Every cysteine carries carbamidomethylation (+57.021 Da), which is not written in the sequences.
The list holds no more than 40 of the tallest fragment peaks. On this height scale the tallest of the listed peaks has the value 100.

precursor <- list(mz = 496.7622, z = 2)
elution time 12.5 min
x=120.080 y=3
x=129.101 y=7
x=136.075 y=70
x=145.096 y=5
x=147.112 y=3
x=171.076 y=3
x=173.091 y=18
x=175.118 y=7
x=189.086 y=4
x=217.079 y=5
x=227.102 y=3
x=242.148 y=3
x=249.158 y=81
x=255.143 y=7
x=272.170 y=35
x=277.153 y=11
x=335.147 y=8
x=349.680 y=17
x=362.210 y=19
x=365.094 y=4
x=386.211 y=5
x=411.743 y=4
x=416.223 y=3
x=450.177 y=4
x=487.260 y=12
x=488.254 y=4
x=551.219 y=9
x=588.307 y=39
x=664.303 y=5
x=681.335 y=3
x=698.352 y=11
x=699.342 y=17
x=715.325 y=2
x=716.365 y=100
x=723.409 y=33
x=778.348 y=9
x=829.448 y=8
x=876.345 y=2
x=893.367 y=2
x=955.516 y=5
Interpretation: YIQTTNPR
P(correct): 0.99
PTMs: none | Theoretical neutral mass: 991.5087 Da | Explained intensity: 71% | Bond coverage: 7 of 7 | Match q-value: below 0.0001 | From protein: Protein npp-24 (npp-24, Q09372) | Position in protein: 255-262
Explained peaks:
m/z 716.37: y6+
m/z 249.16: a2+
m/z 136.08: imm. Y
m/z 588.31: y5+
m/z 272.17: y2+
m/z 699.34: y6-NH3+
m/z 349.68: y6-H2O++
m/z 487.26: y4+
m/z 698.35: y6-H2O+
m/z 277.15: b2+
m/z 829.45: y7+
m/z 175.12: y1+
m/z 255.14: y2-NH3+
m/z 386.21: y3+
m/z 242.15: int IQ

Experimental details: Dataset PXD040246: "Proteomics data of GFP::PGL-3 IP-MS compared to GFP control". The sample material stems from Caenorhabditis elegans. Sample conditions: material: embryos; treatment: heat stress (26 °C); extract: GFP-Trap immunoprecipitation. Protease for the digest: trypsin. Note that the data were acquired on Orbitrap Exploris 480 with HCD fragmentation.